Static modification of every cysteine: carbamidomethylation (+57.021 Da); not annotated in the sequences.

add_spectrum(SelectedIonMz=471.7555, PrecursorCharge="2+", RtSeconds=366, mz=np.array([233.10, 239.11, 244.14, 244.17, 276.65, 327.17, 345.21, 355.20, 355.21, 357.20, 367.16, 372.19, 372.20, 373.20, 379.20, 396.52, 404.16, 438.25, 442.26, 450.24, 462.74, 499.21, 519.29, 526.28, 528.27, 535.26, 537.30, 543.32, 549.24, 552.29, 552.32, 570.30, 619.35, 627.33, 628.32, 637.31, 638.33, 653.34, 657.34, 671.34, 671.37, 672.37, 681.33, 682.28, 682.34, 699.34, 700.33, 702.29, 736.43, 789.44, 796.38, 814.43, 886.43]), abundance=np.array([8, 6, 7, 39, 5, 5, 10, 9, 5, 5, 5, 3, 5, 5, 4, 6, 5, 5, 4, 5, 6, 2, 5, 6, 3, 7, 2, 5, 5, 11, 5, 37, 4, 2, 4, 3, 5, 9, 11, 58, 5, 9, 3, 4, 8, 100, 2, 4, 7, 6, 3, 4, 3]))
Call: SRQPTEPK [0.95]
Chemical formula: C39H67N13O14
Calculated mass: 941.4930 Da
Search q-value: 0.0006
Protein match: LacI-family transcriptional regulator SucR (CCNA_01195, A0A0H3C7J3)
Position in protein: 2-9
Protein's organism: Caulobacter vibrioides
Precursor neutral mass: 941.496 Da
Fragment assignments: 244.14 [b2], 244.17 [y2], 276.65 [b5-H2O++], 327.17 [int. QPT], 355.20 [y3-H2O], 372.20 [b3], 462.74 [parent-H2O++], 552.29 [b5-H2O], 570.30 [b5], 671.34 [a6], 681.33 [b6-H2O], 682.34 [y6-NH3], 699.34 [b6], 796.38 [b7]

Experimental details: Species: Caulobacter vibrioides NA1000. Proteolysis was carried out with trypsin. The data come from timsTOF Pro.